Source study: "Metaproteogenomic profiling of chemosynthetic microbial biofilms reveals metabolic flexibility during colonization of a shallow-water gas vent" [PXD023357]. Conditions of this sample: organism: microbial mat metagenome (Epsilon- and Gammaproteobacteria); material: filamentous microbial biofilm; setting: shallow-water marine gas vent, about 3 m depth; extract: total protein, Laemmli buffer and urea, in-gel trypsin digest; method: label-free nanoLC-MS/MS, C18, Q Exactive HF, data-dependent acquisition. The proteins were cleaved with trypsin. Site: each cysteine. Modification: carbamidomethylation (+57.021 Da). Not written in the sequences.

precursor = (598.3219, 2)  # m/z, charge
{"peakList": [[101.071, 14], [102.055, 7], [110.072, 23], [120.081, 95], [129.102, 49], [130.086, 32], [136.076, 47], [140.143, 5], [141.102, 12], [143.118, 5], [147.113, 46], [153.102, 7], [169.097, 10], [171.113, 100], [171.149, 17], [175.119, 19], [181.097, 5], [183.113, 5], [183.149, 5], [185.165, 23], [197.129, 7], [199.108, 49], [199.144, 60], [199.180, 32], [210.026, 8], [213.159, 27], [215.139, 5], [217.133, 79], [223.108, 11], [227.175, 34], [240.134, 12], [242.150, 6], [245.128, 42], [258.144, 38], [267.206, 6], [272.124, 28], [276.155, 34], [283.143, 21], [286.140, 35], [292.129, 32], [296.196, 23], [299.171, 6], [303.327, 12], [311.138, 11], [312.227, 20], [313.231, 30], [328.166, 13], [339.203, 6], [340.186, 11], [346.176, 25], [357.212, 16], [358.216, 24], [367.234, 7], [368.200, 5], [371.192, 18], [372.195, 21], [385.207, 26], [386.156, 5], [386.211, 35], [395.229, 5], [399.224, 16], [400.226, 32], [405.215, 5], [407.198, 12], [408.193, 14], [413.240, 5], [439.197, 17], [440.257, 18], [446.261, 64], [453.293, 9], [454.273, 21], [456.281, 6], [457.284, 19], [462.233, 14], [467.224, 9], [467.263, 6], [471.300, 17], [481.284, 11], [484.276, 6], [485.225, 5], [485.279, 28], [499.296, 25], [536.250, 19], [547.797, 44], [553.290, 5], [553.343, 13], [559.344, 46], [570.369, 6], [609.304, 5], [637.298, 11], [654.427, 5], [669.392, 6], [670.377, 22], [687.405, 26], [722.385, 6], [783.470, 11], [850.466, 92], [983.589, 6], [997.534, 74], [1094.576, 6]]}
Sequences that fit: {"TPFYQIGIEK": "99%"}
Mass error: +0.6 ppm; Cleavages seen: 8 of 9; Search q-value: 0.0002; Order not shown by the fragments: G7-I8
Annotated peaks: immonium Q 101.07, immonium E 102.06, immonium F 120.08, y1-H2O 129.10, y1-NH3 130.09, immonium Y 136.08, y1 147.11, a2 171.11, b2-H2O 181.10, b2 199.11, int PF-CO 217.13, int QI 242.15, int PF 245.13, y2-H2O 258.14, y2 276.16, int FY-CO 283.14, int YQ 292.13, int QIG 299.17, int FY 311.14, b3-H2O 328.17, b3 346.18, int YQI 405.22, int PFY 408.19, int IGIE 413.24, int FYQ 439.20, y4 446.26, int YQIG 462.23, int PFYQ 536.25, y9²⁺ 547.80, y5 559.34, a5 609.30, b5 637.30, y6-H2O 669.39, y6-NH3 670.38, y6 687.41, y7 850.47, y8 997.53